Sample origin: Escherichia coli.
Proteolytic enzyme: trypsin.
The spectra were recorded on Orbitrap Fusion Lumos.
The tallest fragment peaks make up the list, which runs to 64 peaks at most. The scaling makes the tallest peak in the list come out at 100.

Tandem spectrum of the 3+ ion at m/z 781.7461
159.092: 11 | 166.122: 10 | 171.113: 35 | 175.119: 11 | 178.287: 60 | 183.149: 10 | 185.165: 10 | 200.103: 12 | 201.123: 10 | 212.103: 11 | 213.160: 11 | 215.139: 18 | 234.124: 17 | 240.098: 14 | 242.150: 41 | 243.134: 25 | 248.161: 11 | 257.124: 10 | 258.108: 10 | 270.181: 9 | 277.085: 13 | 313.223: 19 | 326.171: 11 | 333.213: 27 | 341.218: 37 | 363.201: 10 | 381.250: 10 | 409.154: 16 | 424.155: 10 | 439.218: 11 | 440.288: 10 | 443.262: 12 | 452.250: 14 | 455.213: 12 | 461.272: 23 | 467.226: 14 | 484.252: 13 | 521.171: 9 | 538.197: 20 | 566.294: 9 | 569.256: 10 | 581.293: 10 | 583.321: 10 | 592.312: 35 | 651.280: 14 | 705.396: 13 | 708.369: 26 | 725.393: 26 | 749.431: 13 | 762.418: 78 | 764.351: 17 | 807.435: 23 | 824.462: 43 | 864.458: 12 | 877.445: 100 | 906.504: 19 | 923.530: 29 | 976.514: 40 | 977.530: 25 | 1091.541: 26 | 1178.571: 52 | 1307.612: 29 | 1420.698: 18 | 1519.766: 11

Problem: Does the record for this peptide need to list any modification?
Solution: None to report.

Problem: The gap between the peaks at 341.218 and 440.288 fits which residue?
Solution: The interval measures 99.070 and matches valine (V), residue mass 99.068.

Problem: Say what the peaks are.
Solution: 333.213 is y3 +SVK, 461.272 is y4 +Q, 592.312 is y5 +M, 705.396 is y6 +L, 762.418 is y7 +G, 877.445 is y8 +D, 976.514 is y9 +V, 1091.541 is y10 +D, 1178.571 is y11 +S, 1307.612 is y12 +E, 1420.698 is y13 +L, 1519.766 is y14 +V, 171.113 is b2 +VA, 242.150 is b3 +A, 341.218 is b4 +V, 440.288 is b5 +V, 725.393 is b8 +NNG, 824.462 is b9 +V, 923.530 is b10 +V, 443.262 is y4-H2O, 708.369 is b8-NH3, 807.435 is b9-NH3, 906.504 is b10-NH3, 313.223 is a4, 185.165 is VL-CO internal, 213.160 is VL internal, 215.139 is LE-CO internal, 243.134 is LE internal, 270.181 is AVV internal

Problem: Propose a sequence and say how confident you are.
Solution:
* VAAVVNNGVVLESDVDGLMQSVK (secure, 99%)

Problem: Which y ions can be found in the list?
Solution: y3, y4, y5, y6, y7, y8, y9, y10, y11, y12, y13 and y14.

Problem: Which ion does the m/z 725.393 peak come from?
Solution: m/z 725.393 corresponds to b8, i.e. the first 8 residues (VAAVVNNG), charge 1+.

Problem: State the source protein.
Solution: Chaperone SurA (surA, P0ABZ8), residues 28 to 50.

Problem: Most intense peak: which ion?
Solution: The ion observed at m/z 877.445 is y8. It represents the last 8 residues (DGLMQSVK), charge 1+.